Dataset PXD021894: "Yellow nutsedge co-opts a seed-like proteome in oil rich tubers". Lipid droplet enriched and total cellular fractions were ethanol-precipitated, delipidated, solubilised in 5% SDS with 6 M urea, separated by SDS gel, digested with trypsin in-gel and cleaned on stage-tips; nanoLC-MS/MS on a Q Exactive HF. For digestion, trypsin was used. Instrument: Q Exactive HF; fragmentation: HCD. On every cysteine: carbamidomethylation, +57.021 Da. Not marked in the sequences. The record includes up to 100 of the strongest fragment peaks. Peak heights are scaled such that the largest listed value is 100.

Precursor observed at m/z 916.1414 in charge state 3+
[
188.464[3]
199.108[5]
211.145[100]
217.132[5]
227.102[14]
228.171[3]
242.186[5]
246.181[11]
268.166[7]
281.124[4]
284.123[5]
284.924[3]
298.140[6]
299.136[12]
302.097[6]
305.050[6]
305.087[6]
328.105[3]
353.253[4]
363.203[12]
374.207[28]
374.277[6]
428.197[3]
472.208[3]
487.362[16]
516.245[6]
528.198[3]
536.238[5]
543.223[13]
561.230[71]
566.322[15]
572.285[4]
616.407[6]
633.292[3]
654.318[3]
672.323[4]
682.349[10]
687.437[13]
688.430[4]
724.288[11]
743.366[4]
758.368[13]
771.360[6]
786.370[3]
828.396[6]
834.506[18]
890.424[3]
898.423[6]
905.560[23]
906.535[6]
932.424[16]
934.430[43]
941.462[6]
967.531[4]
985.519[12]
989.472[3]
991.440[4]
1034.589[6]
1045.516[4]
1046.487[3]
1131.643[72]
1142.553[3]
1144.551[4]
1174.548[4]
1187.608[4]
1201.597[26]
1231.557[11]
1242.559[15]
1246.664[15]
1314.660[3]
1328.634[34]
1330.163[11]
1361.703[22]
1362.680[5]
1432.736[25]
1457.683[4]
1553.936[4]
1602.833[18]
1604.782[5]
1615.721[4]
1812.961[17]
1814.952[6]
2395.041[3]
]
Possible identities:
- PLYPGGSFDPLGLADDPEAFAELKVK [confident, 99%]
Mods: none
Error: +4.4 ppm
Cleavages seen: 18 of 25
Specificity: one end was not made by the enzyme
Order not shown by the fragments: P1-L2, P4-S7, F8-D9, P10-L11, V25-K26
Peak identities:
m/z 211.15: b2
m/z 1131.64: y10
m/z 561.23: int. PGGSFD
m/z 934.43: b9
m/z 374.21: b3
m/z 1201.60: b12
m/z 1432.74: y13
m/z 905.56: y8
m/z 1361.70: y12
m/z 834.51: y7
m/z 1602.83: y15
m/z 1812.96: y17
m/z 487.36: y4
m/z 1246.66: y11
m/z 566.32: y10 2+
m/z 227.10: int. PE
m/z 687.44: y6
m/z 299.14: int. PGGS
m/z 246.18: y2
m/z 268.17: int. PLG
m/z 1034.59: y9
m/z 516.25: int. PEAFA
m/z 302.10: int. ADD
m/z 374.28: y3
m/z 616.41: y5
m/z 298.14: int. PEA
m/z 199.11: int. PE-CO
m/z 242.19: int. LK
m/z 1144.55: b11
m/z 672.32: b7
m/z 1314.66: b13
m/z 654.32: b7-H2O
m/z 228.17: y2-H2O